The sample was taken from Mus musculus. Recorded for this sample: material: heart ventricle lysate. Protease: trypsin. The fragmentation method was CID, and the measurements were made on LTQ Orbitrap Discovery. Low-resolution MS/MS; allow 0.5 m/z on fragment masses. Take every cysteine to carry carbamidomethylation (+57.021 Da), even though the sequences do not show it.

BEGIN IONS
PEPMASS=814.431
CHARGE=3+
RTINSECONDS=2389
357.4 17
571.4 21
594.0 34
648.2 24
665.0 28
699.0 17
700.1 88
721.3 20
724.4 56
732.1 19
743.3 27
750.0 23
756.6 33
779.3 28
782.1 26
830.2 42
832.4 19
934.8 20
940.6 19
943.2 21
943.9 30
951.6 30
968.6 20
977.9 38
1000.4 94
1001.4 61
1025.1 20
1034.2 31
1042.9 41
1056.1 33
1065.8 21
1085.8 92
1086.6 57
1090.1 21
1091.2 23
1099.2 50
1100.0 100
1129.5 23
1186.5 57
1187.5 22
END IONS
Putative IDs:
1. [Acetyl]-AAQKDQQKDAEGEGLSATTLLPK, probability 0.80
2. AAQK[Acetyl]DQQKDAEGEGLSATTLLPK, probability 0.15
The doubt is over which residue is modified.
Taxon: Mus musculus
Explained peaks for the first candidate:
1100.0 → b21^2+
1000.4 → y10
1001.4 → y10 13C
1186.5 → y12
830.2 → y8
1042.9 → b20^2+
594.0 → y12^2+
943.9 → y18^2+
743.3 → y7
648.2 → b12-17^2+ or b12-18^2+
750.0 → b14^2+
1129.5 → y11
1187.5 → y12 13C
721.3 → b13^2+
934.8 → y18-17^2+ or y18-18^2+